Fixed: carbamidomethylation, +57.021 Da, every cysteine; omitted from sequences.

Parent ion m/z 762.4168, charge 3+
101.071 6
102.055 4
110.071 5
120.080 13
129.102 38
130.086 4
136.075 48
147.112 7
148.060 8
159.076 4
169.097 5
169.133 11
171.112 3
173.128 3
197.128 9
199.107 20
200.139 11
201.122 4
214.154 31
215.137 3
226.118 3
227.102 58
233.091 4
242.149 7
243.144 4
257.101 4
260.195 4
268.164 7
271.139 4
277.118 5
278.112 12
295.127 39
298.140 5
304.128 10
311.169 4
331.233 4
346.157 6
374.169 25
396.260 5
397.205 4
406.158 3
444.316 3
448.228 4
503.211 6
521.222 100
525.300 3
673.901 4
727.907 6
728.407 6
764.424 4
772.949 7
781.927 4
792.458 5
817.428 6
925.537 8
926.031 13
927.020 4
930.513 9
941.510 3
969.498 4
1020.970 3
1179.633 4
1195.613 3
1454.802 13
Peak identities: 147.112 (y1 +K) | 260.195 (y2 +L) | 331.233 (y3 +A) | 444.316 (y4 +L) | 817.428 (y7 +DEE) | 930.513 (y8 +I) | 1454.802 (y13) | 727.907 (y13²⁺) | 925.537 (y17²⁺) | 159.076 (b2 +GT) | 129.102 (y1-H2O) | 130.086 (y1-NH3) | 304.128 (b3-H2O) | 969.498 (b18-NH3²⁺) | 102.055 (immonium E) | 136.075 (immonium Y) | 728.407 (y13²⁺ 13C) | 926.031 (y17²⁺ 13C)
First choice: GTYNPVAKPAEVKIDEELALK
Match confidence: fairly confident
Mods: none | Calculated mass: 2284.2315 Da | Mass error: -1.3 ppm | Matched intensity: 28% | Protein: Small ribosomal subunit protein bS16 (rpsP, P21474) | Position in protein: 38-58 | Neutral mass: 2284.229 Da | Termini: one end was not made by the enzyme | Stretches of unproven order: G1-T2, Y3-N4, P5-K8, P9-K13, D15-E17

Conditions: Sample origin: Bacillus subtilis subsp. subtilis str. 168. Experimental condition: strain: 168 trp+; material: cells (intracellular proteins); extract: Lys-C digest; method: Q Exactive, HCD. MS2 fragmentation method: HCD.